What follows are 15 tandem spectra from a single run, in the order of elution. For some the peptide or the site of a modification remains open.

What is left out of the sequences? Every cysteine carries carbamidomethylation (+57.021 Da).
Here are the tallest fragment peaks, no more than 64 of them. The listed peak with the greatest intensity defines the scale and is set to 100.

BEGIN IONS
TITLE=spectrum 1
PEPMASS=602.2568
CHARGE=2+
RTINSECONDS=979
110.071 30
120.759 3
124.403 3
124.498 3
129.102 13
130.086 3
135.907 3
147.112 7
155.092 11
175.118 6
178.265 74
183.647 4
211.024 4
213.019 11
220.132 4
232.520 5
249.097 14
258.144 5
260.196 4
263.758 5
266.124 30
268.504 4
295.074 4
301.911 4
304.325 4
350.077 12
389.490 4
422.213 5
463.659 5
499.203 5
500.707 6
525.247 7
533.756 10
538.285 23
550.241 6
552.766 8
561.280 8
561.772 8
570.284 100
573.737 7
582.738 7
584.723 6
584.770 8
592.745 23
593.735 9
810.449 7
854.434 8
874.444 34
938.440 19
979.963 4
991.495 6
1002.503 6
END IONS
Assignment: none found
Measured neutral mass: 1202.499 Da

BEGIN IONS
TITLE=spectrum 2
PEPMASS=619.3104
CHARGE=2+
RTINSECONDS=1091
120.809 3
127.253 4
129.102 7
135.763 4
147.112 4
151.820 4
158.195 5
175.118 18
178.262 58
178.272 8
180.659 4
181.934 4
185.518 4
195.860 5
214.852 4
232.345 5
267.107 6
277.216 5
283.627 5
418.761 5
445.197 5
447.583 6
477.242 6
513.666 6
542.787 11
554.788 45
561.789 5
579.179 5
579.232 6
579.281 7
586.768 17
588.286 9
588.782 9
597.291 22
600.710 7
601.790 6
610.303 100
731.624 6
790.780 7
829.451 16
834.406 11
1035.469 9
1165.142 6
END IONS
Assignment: not identified
Measured neutral mass: 1236.606 Da

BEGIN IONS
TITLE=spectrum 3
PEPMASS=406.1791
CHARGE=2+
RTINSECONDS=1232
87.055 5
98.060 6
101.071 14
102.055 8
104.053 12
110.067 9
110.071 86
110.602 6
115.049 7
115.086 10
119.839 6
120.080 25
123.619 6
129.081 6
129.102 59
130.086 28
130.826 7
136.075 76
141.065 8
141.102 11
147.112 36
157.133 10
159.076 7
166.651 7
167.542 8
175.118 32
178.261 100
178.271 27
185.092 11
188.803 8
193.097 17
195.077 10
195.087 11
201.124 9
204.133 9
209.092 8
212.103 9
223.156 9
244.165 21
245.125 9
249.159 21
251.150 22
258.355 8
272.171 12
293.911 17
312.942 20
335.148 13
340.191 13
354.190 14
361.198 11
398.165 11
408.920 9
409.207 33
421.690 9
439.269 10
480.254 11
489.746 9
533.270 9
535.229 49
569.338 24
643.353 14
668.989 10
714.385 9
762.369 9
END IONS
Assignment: none found
Measured neutral mass: 810.344 Da

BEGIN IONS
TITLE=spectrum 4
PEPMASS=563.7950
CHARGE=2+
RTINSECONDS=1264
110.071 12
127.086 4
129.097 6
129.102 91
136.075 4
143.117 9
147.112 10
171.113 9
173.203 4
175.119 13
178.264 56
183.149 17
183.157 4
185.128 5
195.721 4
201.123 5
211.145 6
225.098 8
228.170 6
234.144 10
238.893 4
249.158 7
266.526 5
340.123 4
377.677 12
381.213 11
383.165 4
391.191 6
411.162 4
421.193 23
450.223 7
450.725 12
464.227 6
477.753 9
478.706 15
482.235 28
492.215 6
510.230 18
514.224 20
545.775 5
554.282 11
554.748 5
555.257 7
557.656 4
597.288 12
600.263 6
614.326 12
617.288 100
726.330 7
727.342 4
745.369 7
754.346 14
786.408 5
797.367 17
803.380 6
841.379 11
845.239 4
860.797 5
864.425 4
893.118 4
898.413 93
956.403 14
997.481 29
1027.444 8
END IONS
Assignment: no peptide assigned
Measured neutral mass: 1125.575 Da

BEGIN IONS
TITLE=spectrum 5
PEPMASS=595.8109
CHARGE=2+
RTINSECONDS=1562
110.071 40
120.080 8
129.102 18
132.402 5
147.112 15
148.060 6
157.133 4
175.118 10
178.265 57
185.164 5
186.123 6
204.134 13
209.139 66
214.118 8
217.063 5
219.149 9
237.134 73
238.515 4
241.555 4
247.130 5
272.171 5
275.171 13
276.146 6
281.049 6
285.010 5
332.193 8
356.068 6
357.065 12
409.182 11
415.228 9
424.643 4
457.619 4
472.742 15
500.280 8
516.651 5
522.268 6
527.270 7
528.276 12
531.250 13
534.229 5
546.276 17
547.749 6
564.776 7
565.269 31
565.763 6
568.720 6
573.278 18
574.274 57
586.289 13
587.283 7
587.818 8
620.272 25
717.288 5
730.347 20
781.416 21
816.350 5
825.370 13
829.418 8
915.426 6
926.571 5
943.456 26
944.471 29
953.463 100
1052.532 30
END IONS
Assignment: not identified
Measured neutral mass: 1189.607 Da

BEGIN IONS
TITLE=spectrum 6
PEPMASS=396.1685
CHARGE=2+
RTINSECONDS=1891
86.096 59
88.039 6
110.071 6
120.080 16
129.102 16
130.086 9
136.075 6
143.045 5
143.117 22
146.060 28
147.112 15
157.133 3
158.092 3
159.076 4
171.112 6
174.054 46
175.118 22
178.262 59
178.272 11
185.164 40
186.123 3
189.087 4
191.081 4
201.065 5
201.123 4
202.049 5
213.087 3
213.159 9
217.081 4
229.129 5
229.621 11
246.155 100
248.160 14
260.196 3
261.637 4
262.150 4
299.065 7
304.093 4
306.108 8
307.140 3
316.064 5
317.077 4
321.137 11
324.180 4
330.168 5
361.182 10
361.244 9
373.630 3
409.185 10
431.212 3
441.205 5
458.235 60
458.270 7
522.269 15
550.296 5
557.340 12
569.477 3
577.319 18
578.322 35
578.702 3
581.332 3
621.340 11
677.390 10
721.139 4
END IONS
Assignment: unknown
Measured neutral mass: 790.322 Da

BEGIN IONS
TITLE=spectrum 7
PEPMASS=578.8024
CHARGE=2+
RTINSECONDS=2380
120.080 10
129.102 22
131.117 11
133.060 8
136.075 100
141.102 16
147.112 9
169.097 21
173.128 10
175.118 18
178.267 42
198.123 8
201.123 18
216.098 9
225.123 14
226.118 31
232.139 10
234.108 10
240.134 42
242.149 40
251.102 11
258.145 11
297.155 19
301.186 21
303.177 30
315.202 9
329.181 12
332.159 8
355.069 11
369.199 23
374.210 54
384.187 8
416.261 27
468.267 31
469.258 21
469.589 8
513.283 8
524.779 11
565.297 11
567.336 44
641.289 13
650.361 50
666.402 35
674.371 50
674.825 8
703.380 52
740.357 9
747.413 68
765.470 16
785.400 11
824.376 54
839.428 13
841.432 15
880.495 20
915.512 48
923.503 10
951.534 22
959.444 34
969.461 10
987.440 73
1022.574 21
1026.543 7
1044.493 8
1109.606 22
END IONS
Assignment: no confident match
Measured neutral mass: 1155.590 Da

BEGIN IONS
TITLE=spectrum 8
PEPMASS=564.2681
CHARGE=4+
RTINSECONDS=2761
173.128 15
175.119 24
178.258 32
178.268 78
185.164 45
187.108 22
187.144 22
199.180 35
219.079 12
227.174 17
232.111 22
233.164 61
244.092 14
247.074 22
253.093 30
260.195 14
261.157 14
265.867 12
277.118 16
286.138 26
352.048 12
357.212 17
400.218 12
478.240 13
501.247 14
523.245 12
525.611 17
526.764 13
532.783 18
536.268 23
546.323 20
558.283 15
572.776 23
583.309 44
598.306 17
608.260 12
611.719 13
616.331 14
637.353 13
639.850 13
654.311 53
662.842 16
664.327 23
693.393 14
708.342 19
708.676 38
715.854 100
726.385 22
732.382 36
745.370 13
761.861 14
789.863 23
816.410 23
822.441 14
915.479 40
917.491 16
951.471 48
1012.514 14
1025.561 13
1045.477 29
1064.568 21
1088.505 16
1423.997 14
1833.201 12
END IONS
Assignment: MDQDKDDQITLEEFKEAAK
Estimated confidence: 0.99
Precursor mass error: -1.7 ppm
Matched intensity: 22%
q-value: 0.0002
From protein: Hippocalcin-like protein 4 (HPCAL4, A0A096N6T1)
Position in protein: 158-176
Measured neutral mass: 2253.043 Da
Fragment matches:
219.079: a2
247.074: b2
400.218: y4-H2O
532.783: y9²⁺
546.323: y5
583.309: y10²⁺
639.850: y11²⁺
693.393: y6
708.342: y18³⁺
708.676: y18³⁺ iso1
822.441: y7
951.471: y8
1045.477: b18-H2O²⁺
1064.568: y9

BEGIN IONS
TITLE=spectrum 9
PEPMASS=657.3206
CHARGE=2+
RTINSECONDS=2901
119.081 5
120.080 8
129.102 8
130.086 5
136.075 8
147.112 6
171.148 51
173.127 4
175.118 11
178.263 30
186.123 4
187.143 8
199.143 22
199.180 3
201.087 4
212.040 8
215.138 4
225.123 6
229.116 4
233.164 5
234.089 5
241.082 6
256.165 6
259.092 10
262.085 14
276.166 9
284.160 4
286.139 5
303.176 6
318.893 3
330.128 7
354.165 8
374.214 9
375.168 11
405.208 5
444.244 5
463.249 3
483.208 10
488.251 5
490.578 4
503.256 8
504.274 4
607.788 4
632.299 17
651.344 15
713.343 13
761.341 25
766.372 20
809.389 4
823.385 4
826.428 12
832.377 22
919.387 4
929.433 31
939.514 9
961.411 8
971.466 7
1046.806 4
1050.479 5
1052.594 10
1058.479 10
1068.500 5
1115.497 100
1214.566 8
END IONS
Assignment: unassigned
Measured neutral mass: 1312.627 Da
Some peaks fit a peptide that may have been co-isolated: TCLLISYTTNK/2 at m/z 657.34, with y1 147.112, b2 262.085, b3 375.168, y4 463.249, b4 488.251, y6 713.343, y7 826.428, y8 939.514, y9 1052.594

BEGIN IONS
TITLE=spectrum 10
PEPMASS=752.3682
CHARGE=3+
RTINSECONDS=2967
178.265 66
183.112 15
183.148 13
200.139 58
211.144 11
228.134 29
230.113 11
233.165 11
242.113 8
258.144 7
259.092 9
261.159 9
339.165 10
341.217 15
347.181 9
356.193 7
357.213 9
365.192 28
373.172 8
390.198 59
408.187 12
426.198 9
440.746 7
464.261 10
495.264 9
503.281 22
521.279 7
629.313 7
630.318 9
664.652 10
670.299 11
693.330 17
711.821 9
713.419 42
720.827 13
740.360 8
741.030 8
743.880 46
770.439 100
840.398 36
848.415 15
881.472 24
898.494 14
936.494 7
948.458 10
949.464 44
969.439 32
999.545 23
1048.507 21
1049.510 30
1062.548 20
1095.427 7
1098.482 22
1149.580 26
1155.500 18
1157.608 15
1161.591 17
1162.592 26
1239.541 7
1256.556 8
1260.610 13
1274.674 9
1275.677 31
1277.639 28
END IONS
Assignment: no reliable match
Measured neutral mass: 2254.083 Da

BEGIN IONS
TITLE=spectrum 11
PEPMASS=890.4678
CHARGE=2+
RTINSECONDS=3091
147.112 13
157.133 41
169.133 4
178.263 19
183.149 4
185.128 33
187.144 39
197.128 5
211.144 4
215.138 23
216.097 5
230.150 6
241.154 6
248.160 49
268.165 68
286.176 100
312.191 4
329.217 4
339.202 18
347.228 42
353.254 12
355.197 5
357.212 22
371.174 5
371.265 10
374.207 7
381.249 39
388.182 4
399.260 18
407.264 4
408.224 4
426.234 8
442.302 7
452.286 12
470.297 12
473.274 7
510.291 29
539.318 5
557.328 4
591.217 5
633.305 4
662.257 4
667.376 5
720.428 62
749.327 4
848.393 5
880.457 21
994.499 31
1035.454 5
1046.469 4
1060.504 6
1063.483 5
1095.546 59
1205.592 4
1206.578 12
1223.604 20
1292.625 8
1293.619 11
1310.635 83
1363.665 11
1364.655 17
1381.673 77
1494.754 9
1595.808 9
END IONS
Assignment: AITIASQTNCPLYVTK
Estimated confidence: 0.99
Precursor mass error: -1.5 ppm
Matched intensity: 88%
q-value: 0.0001
From protein: Dihydropyrimidinase like 3 (DPYSL3, A0A096N832)
Position in protein: 362-377
Measured neutral mass: 1778.921 Da
Fragment matches:
147.112: y1
157.133: a2
183.149: internal PL-CO
185.128: b2
187.144: internal IT-CO
197.128: internal IT-H2O
211.144: internal PL
215.138: internal IT
216.097: internal SQ
230.150: y2-H2O
248.160: y2
268.165: b3-H2O
286.176: b3
329.217: y3-H2O
347.228: y3
371.174: internal CPL
371.265: a4
374.207: internal PLY
381.249: b4-H2O
388.182: internal ASQT
399.260: b4
442.302: a5
452.286: b5-H2O
470.297: b5
473.274: internal PLYV
510.291: y4
539.318: b6-H2O
557.328: b6
667.376: b7-H2O
720.428: y6
880.457: y7
994.499: y8
1060.504: b10
1095.546: y9
1205.592: y10-H2O
1206.578: y10-NH3
1223.604: y10
1292.625: y11-H2O
1293.619: y11-NH3
1310.635: y11
1363.665: y12-H2O
1364.655: y12-NH3
1381.673: y12
1494.754: y13
1595.808: y14

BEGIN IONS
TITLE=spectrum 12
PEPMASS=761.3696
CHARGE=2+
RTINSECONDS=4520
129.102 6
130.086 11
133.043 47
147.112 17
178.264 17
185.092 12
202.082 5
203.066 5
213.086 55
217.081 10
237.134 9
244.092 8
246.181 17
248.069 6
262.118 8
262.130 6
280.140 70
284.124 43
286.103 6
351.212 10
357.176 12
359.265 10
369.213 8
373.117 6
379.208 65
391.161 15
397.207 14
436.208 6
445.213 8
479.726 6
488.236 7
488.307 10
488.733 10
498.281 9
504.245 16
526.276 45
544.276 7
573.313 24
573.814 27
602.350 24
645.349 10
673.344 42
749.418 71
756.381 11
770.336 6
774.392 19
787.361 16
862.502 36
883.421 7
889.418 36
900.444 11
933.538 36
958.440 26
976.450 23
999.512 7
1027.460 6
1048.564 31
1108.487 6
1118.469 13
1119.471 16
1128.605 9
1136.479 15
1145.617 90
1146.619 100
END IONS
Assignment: no peptide assigned
Measured neutral mass: 1520.725 Da
Some peaks fit a peptide that may have been co-isolated: AAHVFFTDSCPDALFNELVK/3 at m/z 761.04, with y1 147.112, y2 246.181, b3 280.140, y3 359.265, b4 379.208, y4 488.307, b5 526.276, y5 602.350, b6 673.344, y6 749.418, b7 774.392, y7 862.502, b8 889.418, y8 933.538, b9 976.450, y9 1048.564, b10 1136.479, y10 1145.617

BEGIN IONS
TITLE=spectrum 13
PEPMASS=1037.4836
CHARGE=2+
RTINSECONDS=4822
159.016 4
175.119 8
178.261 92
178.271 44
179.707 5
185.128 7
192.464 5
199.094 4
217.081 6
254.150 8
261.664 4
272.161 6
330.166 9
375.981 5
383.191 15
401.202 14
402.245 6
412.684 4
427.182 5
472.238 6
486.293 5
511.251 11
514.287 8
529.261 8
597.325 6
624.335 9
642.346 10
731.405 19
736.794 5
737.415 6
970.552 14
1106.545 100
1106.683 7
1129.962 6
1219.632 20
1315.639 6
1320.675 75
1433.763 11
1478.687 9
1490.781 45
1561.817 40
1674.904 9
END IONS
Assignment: YDFGIYDDDPEIITLER
Estimated confidence: 0.70
Measured neutral mass: 2072.953 Da
Fragment matches:
175.119: y1
970.552: y8
1315.639: y11
1478.687: y12
Likely interfering peptide: ALSEIAGITLPYDTLDQVR/2 at m/z 1038.05, with b2 185.128, b3 272.161, b4 401.202, y3 402.245, b5 514.287, b7 642.346, y6 731.405, y9 1106.545, y10 1219.632, y11 1320.675, y12 1433.763, y13 1490.781, y14 1561.817, y15 1674.904

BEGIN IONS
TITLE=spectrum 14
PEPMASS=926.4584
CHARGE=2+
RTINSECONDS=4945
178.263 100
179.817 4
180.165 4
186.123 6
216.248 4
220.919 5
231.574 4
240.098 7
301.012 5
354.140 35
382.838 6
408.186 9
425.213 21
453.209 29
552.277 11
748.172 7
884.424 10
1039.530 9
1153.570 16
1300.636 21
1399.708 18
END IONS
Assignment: [-17.0265]-QQNVVFNAETYSDLIK
Estimated confidence: 0.90
Precursor mass error: -1.5 ppm
Matched intensity: 54%
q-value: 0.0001
From protein: Leucine-rich PPR motif-containing protein, mitochondrial (LRPPRC, A0A096N260)
Position in protein: 1127-1142
Measured neutral mass: 1850.902 Da
Fragment matches:
240.098: b2
354.140: b3
425.213: a4
453.209: b4
552.277: b5
884.424: b8
1039.530: y9
1153.570: y10
1300.636: y11
1399.708: y12

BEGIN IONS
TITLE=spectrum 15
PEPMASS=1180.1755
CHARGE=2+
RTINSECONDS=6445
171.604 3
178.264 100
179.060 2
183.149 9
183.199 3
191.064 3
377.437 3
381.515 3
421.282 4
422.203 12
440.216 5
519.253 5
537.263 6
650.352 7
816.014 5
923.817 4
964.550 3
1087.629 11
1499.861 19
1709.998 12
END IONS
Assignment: [-17.0265]-QLQSPLPLPTTLPLLSASIASTK
Estimated confidence: 0.60
Measured neutral mass: 2358.336 Da
Fragment matches:
421.282: internal PLPL
422.203: b4-H2O
440.216: b4
519.253: b5-H2O
537.263: b5
650.352: b6
1087.629: y11
1499.861: y15
1709.998: y17

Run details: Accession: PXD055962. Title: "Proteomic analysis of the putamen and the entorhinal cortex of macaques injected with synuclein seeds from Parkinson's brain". Baboons were injected in the striatum with small or large alpha-synuclein proteopathic seeds purified from Parkinson's disease brains to study prion-like spreading in primates. Proteomics of the putamen (local) and entorhinal cortex (distant) was performed to assess temporal and spatial responses to seed injection. The sample: organism: Papio (baboon). The protease here was trypsin. MS2 spectra: HCD, acquired on Orbitrap Fusion Lumos.